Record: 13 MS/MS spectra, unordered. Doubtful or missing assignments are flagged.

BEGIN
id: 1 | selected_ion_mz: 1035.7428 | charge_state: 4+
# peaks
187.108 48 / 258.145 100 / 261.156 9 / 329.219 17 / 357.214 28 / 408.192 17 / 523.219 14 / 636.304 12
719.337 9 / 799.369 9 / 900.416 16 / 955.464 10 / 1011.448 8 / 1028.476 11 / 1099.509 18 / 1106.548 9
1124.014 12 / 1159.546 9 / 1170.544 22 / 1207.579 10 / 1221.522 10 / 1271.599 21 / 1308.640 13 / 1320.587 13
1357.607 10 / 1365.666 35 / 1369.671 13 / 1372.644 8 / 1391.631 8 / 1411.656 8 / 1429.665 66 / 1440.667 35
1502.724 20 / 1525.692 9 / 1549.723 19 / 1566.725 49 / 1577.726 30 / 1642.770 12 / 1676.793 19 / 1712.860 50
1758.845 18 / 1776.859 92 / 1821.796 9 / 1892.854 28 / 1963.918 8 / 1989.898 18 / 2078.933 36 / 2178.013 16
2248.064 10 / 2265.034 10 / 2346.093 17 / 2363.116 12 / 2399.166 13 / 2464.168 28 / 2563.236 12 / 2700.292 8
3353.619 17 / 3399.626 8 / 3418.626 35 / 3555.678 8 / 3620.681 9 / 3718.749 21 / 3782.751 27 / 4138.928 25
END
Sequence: SVAVYSDPDKYSQHVTDADVSVPLHGTTAAQTYLDM(+15.99)NK, probability 0.99
Error: -0.2 ppm | Backbone bonds with an ion: 28 of 37 | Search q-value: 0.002
Ion assignments:
- 258.15: b3
- 1776.86: y16
- 1429.67: y13
- 1712.86: y16-CH4SO
- 1566.73: y14
- 187.11: b2
- 2078.93: b19
- 3418.63: y31
- 1440.67: b13
- 1365.67: y13-CH4SO
- 1577.73: b14
- 2464.17: y23
- 1892.85: b17
- 357.21: b4
- 1170.54: y10
- 1271.60: y11
- 1502.72: y14-CH4SO
- 1676.79: b15
- 1549.72: a14
- 1758.85: y16-H2O
- 1099.51: y9
- 408.19: y3
- 2346.09: b22-H2O
- 329.22: a4
- 2178.01: b20
- 900.42: y7
- 523.22: y4
- 1308.64: y12-CH4SO
- 2363.12: y22
- 636.30: y5
- 1124.01: b21-H2O^2
- 2563.24: y24
- 1028.48: y8
- 2265.03: b21
- 719.34: PDKYSQ internal
- 799.37: y6
- 3620.68: y33
- 261.16: y2
- 1106.55: y10-CH4SO
- 1372.64: y12
- 1963.92: b18
- 1411.66: y13-H2O
- 1011.45: y8-NH3
- 2700.29: y25

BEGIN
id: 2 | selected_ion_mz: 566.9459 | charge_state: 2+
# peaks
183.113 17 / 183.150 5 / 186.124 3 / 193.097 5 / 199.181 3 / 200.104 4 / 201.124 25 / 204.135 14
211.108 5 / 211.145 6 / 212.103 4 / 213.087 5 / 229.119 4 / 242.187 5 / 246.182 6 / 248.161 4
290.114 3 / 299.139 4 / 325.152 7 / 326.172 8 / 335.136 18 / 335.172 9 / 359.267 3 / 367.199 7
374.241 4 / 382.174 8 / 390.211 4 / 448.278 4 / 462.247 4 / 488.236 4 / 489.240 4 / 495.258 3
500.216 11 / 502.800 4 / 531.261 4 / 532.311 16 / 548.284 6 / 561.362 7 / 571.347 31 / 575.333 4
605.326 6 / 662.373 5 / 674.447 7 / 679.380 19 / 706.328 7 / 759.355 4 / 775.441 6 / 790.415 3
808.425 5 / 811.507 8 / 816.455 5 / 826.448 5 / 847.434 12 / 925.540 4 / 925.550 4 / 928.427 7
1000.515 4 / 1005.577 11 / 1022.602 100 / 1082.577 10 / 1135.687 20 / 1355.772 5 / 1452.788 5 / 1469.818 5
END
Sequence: not identified

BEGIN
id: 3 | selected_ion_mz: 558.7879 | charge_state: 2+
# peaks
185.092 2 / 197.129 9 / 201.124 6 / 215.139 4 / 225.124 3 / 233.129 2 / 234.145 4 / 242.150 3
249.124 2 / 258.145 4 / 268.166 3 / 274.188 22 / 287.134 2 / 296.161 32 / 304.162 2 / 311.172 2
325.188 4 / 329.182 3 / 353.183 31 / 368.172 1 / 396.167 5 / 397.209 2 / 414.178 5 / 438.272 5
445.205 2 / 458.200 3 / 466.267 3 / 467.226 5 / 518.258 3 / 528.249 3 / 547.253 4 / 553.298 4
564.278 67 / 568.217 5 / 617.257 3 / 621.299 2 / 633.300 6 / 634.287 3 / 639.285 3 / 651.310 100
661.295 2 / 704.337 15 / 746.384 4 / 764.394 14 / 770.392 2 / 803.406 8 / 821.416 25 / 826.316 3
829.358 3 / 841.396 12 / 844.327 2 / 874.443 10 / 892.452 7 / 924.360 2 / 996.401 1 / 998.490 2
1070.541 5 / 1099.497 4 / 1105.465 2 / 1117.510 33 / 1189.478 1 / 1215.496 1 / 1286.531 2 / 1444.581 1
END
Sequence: unassigned

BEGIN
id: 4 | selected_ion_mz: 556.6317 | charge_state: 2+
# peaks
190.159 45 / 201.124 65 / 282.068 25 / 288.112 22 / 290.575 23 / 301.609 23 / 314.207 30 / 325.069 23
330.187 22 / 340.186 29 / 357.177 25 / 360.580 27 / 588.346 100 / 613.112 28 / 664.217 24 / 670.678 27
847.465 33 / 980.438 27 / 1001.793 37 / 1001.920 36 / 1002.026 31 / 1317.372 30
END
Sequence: none found

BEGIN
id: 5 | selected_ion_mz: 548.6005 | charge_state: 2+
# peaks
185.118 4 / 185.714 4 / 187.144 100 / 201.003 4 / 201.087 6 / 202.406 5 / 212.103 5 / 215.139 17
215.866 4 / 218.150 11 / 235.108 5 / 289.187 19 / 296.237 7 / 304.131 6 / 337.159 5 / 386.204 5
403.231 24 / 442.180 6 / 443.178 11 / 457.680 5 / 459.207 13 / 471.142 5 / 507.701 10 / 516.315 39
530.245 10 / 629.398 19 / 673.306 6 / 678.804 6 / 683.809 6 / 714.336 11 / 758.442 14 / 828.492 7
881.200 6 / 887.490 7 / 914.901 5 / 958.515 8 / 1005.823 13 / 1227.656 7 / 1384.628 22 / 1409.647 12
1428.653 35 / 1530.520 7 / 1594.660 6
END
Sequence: unassigned

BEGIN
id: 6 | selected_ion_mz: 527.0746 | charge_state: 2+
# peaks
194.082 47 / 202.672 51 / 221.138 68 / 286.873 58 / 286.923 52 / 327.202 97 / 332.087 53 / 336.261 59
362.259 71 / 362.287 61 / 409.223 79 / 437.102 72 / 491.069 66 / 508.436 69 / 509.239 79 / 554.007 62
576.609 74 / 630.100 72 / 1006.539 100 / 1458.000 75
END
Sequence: unassigned

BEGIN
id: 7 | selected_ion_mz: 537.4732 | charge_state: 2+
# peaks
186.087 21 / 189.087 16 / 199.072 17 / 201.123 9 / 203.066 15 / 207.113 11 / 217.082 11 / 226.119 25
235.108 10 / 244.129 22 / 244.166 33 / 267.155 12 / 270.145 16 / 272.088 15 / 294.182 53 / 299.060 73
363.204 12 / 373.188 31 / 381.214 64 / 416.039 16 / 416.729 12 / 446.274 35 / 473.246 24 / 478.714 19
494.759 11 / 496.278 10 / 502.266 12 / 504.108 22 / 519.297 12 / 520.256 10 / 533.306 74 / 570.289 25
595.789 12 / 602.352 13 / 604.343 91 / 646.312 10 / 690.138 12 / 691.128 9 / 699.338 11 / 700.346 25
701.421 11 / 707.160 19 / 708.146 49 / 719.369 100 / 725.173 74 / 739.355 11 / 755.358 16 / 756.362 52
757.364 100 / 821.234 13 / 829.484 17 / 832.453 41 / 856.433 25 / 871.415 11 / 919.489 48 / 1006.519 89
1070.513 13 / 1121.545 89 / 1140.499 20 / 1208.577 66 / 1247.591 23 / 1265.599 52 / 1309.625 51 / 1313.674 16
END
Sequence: unidentified

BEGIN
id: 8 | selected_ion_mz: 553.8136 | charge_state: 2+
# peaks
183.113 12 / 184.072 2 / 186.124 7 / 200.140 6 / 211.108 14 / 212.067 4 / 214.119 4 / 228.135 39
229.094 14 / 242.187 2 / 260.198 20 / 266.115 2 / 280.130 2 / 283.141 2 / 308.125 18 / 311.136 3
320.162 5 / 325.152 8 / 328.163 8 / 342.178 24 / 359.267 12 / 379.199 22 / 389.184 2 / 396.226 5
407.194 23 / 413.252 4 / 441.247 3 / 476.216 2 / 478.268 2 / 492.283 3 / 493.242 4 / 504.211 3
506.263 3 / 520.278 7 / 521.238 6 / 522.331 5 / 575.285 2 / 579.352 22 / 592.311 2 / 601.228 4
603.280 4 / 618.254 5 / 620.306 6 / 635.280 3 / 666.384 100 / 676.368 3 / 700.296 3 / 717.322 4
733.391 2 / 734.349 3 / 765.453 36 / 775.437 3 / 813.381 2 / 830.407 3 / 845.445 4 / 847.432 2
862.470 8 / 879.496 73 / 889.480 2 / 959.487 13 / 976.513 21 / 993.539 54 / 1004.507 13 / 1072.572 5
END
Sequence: no reliable match

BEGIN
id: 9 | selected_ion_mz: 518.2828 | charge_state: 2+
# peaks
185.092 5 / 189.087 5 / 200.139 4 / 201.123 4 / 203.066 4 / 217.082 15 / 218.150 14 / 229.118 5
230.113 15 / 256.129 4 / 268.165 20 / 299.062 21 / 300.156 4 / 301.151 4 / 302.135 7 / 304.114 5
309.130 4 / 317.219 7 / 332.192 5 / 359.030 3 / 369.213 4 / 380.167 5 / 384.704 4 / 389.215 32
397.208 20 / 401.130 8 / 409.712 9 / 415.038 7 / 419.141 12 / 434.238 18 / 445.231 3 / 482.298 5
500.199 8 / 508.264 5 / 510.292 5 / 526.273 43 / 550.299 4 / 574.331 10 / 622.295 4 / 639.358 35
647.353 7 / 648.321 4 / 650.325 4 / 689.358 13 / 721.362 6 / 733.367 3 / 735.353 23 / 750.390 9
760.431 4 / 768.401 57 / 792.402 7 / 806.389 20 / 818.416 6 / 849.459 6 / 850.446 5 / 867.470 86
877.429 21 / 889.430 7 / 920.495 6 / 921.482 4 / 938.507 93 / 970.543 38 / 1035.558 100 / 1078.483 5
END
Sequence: unknown

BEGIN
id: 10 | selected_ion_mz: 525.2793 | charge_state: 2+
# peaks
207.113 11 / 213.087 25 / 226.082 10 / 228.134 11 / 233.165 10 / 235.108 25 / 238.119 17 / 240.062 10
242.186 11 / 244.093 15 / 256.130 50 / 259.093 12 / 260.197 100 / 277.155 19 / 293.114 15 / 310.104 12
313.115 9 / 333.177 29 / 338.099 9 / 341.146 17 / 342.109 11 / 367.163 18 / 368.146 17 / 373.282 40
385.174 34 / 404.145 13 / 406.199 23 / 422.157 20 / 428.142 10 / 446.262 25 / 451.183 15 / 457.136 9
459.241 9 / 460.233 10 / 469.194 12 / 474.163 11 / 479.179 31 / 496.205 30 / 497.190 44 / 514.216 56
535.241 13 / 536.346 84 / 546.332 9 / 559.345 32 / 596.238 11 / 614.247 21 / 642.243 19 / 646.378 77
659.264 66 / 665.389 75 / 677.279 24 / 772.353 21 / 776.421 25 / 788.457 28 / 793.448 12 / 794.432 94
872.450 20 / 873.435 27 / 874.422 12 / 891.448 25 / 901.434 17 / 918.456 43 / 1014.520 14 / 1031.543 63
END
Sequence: unidentified

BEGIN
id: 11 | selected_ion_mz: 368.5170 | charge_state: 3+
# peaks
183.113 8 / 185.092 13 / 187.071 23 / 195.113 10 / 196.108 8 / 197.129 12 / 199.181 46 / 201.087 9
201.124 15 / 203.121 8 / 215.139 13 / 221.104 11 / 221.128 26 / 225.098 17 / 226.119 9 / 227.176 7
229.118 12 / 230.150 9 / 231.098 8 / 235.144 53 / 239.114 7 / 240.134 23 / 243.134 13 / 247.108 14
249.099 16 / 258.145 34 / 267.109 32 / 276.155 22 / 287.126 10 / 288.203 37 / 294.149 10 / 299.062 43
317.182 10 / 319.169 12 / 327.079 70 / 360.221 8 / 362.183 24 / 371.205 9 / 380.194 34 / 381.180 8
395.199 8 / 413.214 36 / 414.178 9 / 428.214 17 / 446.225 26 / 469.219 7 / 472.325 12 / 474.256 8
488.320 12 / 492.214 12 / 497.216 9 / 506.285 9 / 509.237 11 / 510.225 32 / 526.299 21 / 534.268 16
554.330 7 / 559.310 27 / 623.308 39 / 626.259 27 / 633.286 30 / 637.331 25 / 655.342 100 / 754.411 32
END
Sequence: GEYVEIHEK, probability 0.99
Error: -0.3 ppm | Backbone bonds with an ion: 6 of 8 | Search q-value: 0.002
Ion assignments:
- 655.34: y5
- 413.21: y3
- 258.15: y2-H2O
- 380.19: EIH internal
- 754.41: y6
- 637.33: y5-H2O
- 362.18: EIH-H2O internal
- 187.07: b2
- 276.16: y2
- 526.30: y4
- 319.17: y5-H2O^2
- 509.24: EIHE internal

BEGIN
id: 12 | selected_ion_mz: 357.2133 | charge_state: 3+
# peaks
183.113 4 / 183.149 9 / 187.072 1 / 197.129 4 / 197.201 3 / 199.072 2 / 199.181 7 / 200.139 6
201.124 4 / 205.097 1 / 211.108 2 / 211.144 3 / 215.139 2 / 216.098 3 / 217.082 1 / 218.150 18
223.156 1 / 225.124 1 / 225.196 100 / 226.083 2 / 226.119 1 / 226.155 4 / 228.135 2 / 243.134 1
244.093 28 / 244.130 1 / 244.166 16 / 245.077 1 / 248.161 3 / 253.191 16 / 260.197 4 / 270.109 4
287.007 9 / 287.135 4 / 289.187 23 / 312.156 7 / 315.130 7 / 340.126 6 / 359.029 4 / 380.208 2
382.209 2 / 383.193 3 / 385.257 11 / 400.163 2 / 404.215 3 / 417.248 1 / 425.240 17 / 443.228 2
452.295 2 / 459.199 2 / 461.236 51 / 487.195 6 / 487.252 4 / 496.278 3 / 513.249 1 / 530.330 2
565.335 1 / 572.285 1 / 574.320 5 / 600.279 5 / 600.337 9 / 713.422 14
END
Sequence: no confident match

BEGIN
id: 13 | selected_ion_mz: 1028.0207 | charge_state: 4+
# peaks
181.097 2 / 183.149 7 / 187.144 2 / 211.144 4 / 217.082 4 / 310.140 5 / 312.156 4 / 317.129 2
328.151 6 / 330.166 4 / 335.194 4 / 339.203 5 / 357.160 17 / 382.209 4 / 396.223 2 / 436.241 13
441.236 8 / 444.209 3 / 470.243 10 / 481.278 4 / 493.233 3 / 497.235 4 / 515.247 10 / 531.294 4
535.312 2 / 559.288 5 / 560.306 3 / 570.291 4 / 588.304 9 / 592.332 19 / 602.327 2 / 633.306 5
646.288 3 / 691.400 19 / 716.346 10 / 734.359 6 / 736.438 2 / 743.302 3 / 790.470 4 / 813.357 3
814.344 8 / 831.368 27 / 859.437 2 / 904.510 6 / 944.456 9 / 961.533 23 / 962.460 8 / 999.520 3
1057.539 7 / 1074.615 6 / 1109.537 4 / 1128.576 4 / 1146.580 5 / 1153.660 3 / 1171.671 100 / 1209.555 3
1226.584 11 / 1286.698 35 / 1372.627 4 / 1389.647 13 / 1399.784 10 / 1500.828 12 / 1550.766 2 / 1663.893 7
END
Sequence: DTLNAMNAPLQGYPTELFPMQLYTLDPLGNVVGVTSTK, probability 0.99
Error: -0.0 ppm | Backbone bonds with an ion: 22 of 37 | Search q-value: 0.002
Ion assignments:
- 1171.67: y12
- 1286.70: y13
- 831.37: b8
- 961.53: y10
- 691.40: y7
- 592.33: y6
- 357.16: PMQ internal
- 436.24: y4
- 1389.65: b13
- 1500.83: y15
- 1226.58: b12
- 515.25: b5
- 470.24: PMQL internal
- 1399.78: y14
- 588.30: PTELF internal
- 814.34: b8-NH3
- 441.24: PTEL internal
- 1663.89: y16
- 183.15: PL-CO internal
- 734.36: PMQLYT internal
- 328.15: PTE internal
- 1074.62: y11
- 904.51: y9
- 559.29: PLQGY internal
- 633.31: PMQLY internal
- 310.14: PTE-H2O internal
- 339.20: PLQ internal
- 330.17: b3
- 312.16: b3-H2O
- 335.19: y3
- 1372.63: b13-NH3
- 382.21: PLGN internal
- 790.47: y8
- 497.24: b5-H2O
- 217.08: b2
- 211.14: PL internal
- 481.28: PLGNV internal
- 1153.66: y12-H2O
- 743.30: b7-NH3
- 646.29: b6
- 493.23: YTLD internal
- 444.21: b4
- 1209.56: b12-NH3
- 813.36: b8-H2O
- 396.22: NAPL internal
- 535.31: y5
- 317.13: NAM internal

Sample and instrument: organism=Saccharomyces cerevisiae. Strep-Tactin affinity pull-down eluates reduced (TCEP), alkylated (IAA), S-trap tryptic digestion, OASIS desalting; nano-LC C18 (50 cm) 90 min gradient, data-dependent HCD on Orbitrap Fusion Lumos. The digestion used trypsin. The mass spectrometer was Orbitrap Fusion Lumos. Charge deconvolution was applied to those fragments whose charge was readable.